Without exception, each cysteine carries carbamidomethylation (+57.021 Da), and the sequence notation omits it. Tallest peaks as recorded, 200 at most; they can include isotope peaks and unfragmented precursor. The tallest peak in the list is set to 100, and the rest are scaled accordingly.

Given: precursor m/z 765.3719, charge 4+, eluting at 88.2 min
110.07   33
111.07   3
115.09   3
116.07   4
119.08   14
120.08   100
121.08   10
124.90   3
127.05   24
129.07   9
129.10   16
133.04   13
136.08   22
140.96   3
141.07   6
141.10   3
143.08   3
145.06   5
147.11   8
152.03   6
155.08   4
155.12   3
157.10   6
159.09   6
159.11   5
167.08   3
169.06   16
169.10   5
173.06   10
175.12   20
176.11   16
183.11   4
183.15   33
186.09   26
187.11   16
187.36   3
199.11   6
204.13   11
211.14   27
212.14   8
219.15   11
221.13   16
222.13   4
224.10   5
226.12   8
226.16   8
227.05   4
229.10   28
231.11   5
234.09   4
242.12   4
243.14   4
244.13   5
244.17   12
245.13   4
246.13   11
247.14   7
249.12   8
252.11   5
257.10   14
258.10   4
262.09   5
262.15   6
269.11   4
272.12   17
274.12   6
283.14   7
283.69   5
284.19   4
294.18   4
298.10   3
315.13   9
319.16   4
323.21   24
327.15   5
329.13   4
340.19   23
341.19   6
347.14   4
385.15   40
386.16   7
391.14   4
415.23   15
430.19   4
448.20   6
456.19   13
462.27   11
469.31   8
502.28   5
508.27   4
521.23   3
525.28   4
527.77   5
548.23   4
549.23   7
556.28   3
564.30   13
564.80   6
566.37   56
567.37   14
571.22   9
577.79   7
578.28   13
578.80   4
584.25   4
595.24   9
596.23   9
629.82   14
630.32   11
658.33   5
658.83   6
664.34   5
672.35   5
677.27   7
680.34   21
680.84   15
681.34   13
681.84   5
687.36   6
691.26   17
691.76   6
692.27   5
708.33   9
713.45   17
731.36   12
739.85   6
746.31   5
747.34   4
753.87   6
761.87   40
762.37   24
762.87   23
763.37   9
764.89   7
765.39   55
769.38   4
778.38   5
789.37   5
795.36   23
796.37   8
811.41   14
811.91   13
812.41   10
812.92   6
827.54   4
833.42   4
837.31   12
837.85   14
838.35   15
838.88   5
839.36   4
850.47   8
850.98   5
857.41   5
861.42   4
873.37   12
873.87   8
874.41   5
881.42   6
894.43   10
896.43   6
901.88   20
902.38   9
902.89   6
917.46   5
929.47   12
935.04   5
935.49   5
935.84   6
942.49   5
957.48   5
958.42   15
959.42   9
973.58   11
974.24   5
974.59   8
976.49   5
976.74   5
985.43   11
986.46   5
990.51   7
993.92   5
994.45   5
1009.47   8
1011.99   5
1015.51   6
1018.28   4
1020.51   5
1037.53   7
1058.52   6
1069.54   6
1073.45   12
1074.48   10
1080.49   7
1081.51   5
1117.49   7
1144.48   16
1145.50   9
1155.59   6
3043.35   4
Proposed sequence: no peptide assigned
Neutral mass: 3057.458 Da

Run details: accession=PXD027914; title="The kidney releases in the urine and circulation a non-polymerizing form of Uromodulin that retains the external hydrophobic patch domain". The sample was taken from Homo sapiens. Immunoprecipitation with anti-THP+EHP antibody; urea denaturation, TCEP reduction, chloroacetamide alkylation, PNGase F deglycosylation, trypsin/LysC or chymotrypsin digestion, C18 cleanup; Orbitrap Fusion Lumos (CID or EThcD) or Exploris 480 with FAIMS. Sample conditions: material: urine; method: Orbitrap Exploris 480, FAIMS 3 compensation voltages, 180 min gradient. Enzyme used for proteolysis: trypsin. Spectra were acquired by HCD fragmentation.